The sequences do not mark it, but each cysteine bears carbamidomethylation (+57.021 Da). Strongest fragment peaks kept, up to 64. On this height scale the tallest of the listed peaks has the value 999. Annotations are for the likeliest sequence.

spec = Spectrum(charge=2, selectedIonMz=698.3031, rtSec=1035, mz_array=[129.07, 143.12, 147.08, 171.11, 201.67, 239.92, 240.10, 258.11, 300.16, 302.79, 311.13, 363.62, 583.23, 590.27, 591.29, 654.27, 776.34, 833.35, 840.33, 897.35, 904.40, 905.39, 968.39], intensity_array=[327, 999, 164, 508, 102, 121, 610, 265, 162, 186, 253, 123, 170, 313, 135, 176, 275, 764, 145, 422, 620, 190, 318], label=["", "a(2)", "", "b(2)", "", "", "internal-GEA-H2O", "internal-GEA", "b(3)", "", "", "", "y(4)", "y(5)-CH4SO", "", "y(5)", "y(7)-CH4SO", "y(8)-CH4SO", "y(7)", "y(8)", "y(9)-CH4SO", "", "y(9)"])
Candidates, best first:
1. AVEQAGGEACM(ox)TR: very high, 99%
Mods: oxidation on M11
Formula: C53H90N18O22S2
Error: -0.1 ppm
Matched intensity: 78%
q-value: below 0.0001
Measured neutral mass: 1394.592 Da
Stretches of unproven order: A1-V2, G7-E8, C10-R13

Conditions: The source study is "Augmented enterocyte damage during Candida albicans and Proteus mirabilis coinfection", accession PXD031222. Species listed for the study: Candida albicans and Proteus mirabilis HI4320. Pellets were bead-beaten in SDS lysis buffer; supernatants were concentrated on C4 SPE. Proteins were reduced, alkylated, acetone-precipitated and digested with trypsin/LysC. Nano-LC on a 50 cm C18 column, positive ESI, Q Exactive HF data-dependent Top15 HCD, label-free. The sample: strain: HI4320; medium: KBM cell culture medium; treatment: none (unconditioned medium); time: 5 h. The digesting enzyme was trypsin. The measurements were made on Q Exactive HF.